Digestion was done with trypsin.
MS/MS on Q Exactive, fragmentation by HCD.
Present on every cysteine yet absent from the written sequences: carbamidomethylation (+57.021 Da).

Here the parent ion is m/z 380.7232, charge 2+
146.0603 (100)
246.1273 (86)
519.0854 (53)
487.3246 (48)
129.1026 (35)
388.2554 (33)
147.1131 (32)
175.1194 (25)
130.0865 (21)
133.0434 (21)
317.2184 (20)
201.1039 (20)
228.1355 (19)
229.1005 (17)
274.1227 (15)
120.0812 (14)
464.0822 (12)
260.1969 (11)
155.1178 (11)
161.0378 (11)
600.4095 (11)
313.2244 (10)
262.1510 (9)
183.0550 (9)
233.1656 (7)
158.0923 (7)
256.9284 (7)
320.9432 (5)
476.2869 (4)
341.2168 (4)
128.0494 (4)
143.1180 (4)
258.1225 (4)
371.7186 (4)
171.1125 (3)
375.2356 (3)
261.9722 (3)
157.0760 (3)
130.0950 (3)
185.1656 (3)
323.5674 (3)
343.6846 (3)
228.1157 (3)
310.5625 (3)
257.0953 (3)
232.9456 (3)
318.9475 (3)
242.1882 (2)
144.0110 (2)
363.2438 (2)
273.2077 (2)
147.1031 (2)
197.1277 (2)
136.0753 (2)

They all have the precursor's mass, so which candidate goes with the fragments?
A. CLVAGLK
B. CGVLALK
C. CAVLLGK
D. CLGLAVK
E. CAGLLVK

CLVAGLK, candidate A. The matched b and y ions number 7 for A, 3 for B, 3 for C, 5 for D and 2 for E.

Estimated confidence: 99%
Fragment annotation: 147.1131 [y1+], 260.1969 [y2+], 317.2184 [y3+], 388.2554 [y4+], 487.3246 [y5+], 600.4095 [y6+], 274.1227 [b2+], 129.1026 [y1-H2O+], 130.0865 [y1-NH3+], 242.1882 [y2-H2O+], 133.0434 [a1+], 246.1273 [a2+], 371.7186 [prec-H2O++], 143.1180 [int(VA-CO)], 171.1125 [int(VA)], 228.1355 [int(VAG)], 341.2168 [int(LVAG)]